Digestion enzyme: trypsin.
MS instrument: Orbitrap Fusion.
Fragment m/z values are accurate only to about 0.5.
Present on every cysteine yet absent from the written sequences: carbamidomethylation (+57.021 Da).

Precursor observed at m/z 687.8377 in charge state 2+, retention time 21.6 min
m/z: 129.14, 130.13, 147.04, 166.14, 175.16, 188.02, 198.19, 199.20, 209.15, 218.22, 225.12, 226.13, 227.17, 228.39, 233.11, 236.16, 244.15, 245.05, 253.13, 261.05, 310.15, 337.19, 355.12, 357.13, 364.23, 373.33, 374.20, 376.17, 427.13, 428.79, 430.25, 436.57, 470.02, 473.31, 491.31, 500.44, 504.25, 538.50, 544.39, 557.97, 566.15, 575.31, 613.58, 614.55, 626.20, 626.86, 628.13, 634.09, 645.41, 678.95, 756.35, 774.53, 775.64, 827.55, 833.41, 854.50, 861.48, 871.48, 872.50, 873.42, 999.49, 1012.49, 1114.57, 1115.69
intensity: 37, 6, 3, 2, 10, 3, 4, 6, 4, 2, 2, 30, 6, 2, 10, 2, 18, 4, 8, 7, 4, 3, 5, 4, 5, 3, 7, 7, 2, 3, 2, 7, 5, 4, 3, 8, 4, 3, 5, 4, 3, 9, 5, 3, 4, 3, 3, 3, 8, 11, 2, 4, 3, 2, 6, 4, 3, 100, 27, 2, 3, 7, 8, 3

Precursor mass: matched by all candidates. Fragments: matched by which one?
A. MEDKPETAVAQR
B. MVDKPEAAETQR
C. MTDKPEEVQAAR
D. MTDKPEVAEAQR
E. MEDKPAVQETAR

A = MEDKPETAVAQR. The b and y ion matches total 15 for A, 1 for B, 4 for C, 6 for D and 11 for E.

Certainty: 0.99
Peaks accounted for:
m/z 871.48: y8
m/z 872.50: y8 isotope
m/z 678.95: precursor-18^2
m/z 233.11: a2
m/z 175.16: y1
m/z 645.41: y6
m/z 1114.57: y10
m/z 374.20: y3
m/z 376.17: b3
m/z 261.05: b2
m/z 544.39: y5
m/z 854.50: y8-17
m/z 774.53: y7
m/z 473.31: y4
m/z 504.25: b4
m/z 1115.69: y10 isotope
m/z 756.35: y7-18